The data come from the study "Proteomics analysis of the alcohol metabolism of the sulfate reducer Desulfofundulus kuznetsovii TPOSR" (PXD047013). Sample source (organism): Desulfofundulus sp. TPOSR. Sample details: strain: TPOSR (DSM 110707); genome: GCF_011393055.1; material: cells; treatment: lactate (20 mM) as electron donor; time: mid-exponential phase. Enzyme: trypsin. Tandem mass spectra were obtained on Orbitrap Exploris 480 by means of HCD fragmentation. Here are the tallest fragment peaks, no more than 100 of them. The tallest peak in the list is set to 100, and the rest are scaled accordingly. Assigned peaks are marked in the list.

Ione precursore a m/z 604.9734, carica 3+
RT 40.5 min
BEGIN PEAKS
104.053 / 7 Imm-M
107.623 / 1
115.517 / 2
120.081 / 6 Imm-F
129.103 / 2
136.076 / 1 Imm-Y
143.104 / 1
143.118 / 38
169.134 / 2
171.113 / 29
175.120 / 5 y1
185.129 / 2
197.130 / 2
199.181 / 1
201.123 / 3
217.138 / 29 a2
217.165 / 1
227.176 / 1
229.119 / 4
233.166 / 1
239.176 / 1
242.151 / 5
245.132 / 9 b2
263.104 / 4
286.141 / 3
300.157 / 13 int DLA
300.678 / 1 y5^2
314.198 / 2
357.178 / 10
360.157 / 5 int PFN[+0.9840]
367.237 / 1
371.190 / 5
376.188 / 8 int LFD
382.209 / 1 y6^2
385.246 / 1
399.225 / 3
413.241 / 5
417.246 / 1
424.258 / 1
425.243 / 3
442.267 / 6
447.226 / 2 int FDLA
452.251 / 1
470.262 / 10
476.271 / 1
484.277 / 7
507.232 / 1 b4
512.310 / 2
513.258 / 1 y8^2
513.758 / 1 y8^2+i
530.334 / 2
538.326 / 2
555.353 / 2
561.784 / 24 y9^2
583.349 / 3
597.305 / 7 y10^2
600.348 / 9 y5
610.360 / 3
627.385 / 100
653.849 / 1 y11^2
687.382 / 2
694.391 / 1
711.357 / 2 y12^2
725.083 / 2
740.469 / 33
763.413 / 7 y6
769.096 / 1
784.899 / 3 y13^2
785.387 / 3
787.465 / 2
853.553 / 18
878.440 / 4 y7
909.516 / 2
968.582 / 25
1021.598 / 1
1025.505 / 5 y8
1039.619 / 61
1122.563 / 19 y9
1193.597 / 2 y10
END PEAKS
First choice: MLFDLAPFN[+0.9840]YPEKAR (near certain)
Elemental formula: C85H125N19O23S
Mass error: +3.7 ppm
Explained intensity: 29%
Protein: Adenine deaminase (ade, A0A1M6IH43)
Observed mass: 1811.898 Da
Order not fixed by the main ion series: M1-L2, P11-A14